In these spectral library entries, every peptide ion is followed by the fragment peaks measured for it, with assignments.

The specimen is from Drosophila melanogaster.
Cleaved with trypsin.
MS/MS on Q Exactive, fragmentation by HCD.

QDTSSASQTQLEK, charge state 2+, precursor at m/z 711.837
101.07 218 a1
103.04 220
110.07 553
115.05 155
120.12 167
120.15 231
120.17 166
127.04 346
129.07 215
129.10 468 y1-18
130.09 292 y1-17
136.08 246
138.05 197
143.08 217
145.05 297
147.11 255 y1
155.08 150
159.08 194
171.06 154
171.08 167
173.09 196
175.12 474
184.07 178
186.09 232
200.14 399
216.10 168 a2
227.06 186 b2-17
228.10 204
241.09 179
243.11 165
244.09 248 b2
246.16 142
259.10 315
285.12 334
302.14 257
312.13 297
328.11 179 b3-17
330.14 257
369.15 254
378.13 144
389.24 153 y3
465.11 145
480.48 194
480.54 356
489.28 303
517.30 180 y4
560.32 782
618.34 152 y5
675.34 646
702.83 261 p-18^2
703.33 267 p-17^2
776.39 984
833.43 342 y7
847.43 731
904.46 200 y8
948.47 809
991.50 301 y9
1016.42 145 b10-18
1035.50 435
1036.49 259
1037.46 142
1078.53 189 y10
1092.52 999
1163.54 142
Assignment confidence: secure

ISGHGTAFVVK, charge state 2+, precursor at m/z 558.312
101.07 155
102.06 201
110.07 896 immonium H
112.09 96
115.09 167
120.08 917 immonium F
120.19 105
129.10 999 y1-18
130.09 399 y1-17
136.08 516
141.10 144
143.08 281
147.11 663 y1
155.08 98
169.10 126
173.09 127
173.13 134 a2
175.12 625
183.11 98 b2-18
185.16 255
187.11 95
188.07 193
201.12 133 b2
207.11 316
212.10 100
213.16 165
226.12 197
233.09 214
235.11 114
239.11 109
244.16 369
246.18 295 y2
251.10 328
267.11 176
268.14 148 b6-18^2
285.17 111
341.22 144
370.17 110
387.20 293
408.17 106
429.75 136 y8^2
476.26 117 b10-18^2
480.72 122
501.77 129 y10^2
543.29 455
600.82 101
601.32 130
609.83 103
610.33 137
624.31 110 b7
630.32 382
651.35 259
665.35 158
705.35 114
709.41 194
721.41 143 y7
757.36 112
771.38 122 b8
777.38 111
838.45 184
866.44 121
870.43 123 b9
903.48 96
946.45 152
Assignment confidence: secure

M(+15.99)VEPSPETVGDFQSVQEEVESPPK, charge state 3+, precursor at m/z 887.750
101.07 183 immonium Q
102.06 98 immonium E
110.07 149
120.08 738 immonium F
129.10 235 y1-18
130.07 99
130.09 147 y1-17
136.08 339
143.08 90
147.11 214 y1
159.09 293
159.11 105 internal-SV-28
169.13 83
173.13 235 internal-TV-28
175.12 134
183.11 135 b2-64
185.09 154 internal-PS
187.11 85 internal-SV
187.14 93
197.13 77
198.09 85 internal-QS-18
199.11 106 internal-EP-28
199.18 78
201.12 175 internal-TV
216.10 94 internal-QS
219.12 235 a2
226.15 92 y2-18
227.10 221 internal-EP
228.13 93 internal-VQ
229.12 85 internal-VE
244.17 388 y2
247.11 385 b2
260.20 112
276.13 147 internal-FQ
312.15 132 b3-64
323.21 105 y3-18
328.15 87 internal-PET
341.22 999 y3
376.15 451 b3
403.16 497
411.19 106 internal-EPSP
428.25 357 y4
484.73 80
488.25 135
494.22 98
516.24 624
557.29 98 y5
560.24 144 b5
566.37 84
599.26 96 internal-PETVGD
613.33 152
629.33 235
656.36 103 y6
783.35 108
785.40 129 y7
869.39 80
914.45 205 y8
986.45 130 b9
1025.48 128
1042.50 298 y9
1043.49 192
1141.57 112 y10
1158.49 88 b11
1228.61 248 y11
Assignment confidence: secure